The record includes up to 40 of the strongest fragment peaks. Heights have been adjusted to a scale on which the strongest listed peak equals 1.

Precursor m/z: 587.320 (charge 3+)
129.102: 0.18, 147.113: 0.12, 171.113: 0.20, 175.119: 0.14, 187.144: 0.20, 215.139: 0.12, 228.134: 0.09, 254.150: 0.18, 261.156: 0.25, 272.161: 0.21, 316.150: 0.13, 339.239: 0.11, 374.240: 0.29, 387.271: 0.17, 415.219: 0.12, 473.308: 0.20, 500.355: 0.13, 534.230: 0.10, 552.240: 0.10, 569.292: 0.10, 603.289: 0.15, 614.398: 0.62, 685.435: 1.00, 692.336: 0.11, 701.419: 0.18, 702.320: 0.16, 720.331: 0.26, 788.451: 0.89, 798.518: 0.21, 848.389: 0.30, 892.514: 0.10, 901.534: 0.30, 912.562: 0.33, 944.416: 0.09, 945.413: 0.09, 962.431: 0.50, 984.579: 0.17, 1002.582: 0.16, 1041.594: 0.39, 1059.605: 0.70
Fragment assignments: y1 +R = 175.119 | y3 +VL = 387.271 | y4 +I = 500.355 | y5 +N = 614.398 | y6 +A = 685.435 | y7 +L = 798.518 | y8 +N = 912.562 | b5 = 552.240 | b7 +PA = 720.331 | b8 +Q = 848.389 | b9 +N = 962.431 | b5-H2O = 534.230 | b7-H2O = 702.320 | b9-H2O = 944.416 | b9-NH3 = 945.413 | a2 = 215.139 | a7 = 692.336 | int NL = 228.134
Leading candidate: EIHDGPAQNLANIVLR [secure, 99%]
Molecular formula: C76H126N24O24; Explained intensity: 46%; Precursor neutral mass: 1758.938 Da

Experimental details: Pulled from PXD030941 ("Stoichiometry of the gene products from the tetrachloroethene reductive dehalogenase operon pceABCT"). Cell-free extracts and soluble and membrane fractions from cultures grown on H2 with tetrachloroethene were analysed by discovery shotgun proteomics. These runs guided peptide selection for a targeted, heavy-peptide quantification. Enzymatic digestion was performed using trypsin. Spectrometer: Orbitrap Exploris 480.